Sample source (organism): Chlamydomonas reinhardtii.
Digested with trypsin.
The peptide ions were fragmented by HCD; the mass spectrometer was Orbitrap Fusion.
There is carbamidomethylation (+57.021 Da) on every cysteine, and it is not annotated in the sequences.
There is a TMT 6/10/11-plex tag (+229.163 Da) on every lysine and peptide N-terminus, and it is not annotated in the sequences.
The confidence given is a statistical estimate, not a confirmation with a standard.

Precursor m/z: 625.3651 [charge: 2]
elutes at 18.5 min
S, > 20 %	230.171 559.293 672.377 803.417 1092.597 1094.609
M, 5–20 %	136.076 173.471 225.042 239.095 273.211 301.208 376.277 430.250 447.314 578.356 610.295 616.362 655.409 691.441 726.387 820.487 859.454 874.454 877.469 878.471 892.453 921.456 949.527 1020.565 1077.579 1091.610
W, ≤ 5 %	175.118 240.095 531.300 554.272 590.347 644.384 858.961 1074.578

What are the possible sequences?
AEELMAK (prob. 99%)

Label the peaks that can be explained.
y1 376.277 | y2 447.314 | y3 578.356 | y4 691.441 | y5 820.487 | y6 949.527 | b1 301.208 | b2 430.250 | b3 559.293 | b4 672.377 | b5 803.417 | b6 874.454 | a1 273.211 | a3 531.300 | a4 644.384 | prec-H2O(2+) 616.362 | intact tag 230.171